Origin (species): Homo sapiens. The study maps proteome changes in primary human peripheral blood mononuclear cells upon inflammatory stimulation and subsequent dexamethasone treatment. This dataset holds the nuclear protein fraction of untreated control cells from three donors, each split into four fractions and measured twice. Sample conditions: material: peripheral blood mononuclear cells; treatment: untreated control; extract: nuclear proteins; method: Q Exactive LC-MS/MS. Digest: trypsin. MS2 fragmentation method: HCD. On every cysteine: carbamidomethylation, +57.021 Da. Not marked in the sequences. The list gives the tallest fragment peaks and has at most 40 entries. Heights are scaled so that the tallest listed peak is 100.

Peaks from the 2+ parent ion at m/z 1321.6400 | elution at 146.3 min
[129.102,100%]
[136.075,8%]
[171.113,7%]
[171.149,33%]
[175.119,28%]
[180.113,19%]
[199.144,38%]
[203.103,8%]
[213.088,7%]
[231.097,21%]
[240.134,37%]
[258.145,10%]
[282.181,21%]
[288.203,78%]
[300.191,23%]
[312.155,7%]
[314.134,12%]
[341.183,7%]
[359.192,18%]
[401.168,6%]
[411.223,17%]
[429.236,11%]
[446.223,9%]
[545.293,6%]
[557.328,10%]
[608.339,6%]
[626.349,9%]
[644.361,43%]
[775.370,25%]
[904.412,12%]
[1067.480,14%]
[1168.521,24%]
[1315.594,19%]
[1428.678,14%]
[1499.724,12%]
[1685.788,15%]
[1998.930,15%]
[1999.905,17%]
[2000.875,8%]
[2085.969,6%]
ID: VVTEKSPTDWALFTYEGNSNDIR
ID confidence: confident
Could also be: none
Chemical formula: C117H176N30O40
Calculated mass: 2641.2660 Da
Precursor mass error: -0.2 ppm
Intensity explained: 78%
Backbone bonds with an ion: 15 of 22
Protein: Drebrin-like protein (DBNL, Q9UJU6)
Position in protein: 19-41
Peak annotations: 136.08 immonium Y, 171.15 a2, 175.12 y1, 199.14 b2, 203.10 internal-TE-CO, 213.09 internal-TE-H2O, 231.10 internal-TE, 240.13 internal-EK-H2O, 258.15 internal-EK, 282.18 b3-H2O, 288.20 y2, 300.19 b3, 314.13 internal-PTD, 341.18 internal-TEK-H2O, 359.19 internal-TEK, 401.17 internal-SPTD, 411.22 b4-H2O, 429.24 b4, 446.22 internal-TEKS, 557.33 b5, 626.35 b6-H2O, 644.36 b6, 775.37 y7, 904.41 y8, 1067.48 y9, 1168.52 y10, 1315.59 y11, 1428.68 y12, 1499.72 y13, 1685.79 y14, 1998.93 y17, 2085.97 y18